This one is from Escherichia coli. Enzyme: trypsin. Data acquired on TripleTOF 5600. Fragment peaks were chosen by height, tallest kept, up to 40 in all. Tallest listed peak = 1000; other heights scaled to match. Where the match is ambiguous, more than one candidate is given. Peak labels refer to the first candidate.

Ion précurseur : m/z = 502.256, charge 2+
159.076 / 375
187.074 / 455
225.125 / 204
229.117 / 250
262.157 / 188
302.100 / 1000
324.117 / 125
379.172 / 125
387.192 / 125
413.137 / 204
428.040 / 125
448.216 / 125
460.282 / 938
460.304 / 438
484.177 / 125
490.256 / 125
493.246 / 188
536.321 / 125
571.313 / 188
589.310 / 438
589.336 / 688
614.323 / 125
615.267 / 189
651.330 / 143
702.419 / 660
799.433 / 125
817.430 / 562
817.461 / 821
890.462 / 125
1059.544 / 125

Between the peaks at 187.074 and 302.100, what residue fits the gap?
The step is 115.026; aspartate (D) has residue mass 115.027 and matches it.

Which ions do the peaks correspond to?
589.34: y5+; 702.42: y6+ +L; 187.07: b2+ +GE; 302.10: b3+ +D; 615.27: b6+ +LEA; 799.43: y7-H2O+; 159.08: a2+

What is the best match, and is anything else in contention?
GEDLEATIR (prob. 99%)

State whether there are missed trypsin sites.
Missed cleavages: none.

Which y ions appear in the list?
y5 and y6.

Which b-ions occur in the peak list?
b2, b3 and b6.